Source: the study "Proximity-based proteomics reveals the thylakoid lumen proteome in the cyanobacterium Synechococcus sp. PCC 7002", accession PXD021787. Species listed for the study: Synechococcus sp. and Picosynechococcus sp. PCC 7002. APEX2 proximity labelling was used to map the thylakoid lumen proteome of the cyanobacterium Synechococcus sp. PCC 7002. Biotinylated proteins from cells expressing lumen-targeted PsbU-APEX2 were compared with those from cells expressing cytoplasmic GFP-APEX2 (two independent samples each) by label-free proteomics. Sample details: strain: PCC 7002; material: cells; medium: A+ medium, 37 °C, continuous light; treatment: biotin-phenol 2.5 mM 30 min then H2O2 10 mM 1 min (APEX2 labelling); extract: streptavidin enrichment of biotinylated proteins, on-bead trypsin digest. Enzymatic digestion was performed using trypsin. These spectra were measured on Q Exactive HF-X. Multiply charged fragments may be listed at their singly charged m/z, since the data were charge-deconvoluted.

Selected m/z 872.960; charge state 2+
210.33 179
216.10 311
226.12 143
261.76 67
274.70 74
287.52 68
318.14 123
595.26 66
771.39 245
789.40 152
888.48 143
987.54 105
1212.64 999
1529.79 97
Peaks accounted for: 789.40: y6 | 888.48: y7 | 987.54: y8 | 1212.64: y10 | 216.10: b2 | 226.12: internal PQ
Ranked matches:
* SQLGFPQVVW[+15.9949]QNAVR	speculative, 35%
Measured neutral mass: 1743.905 Da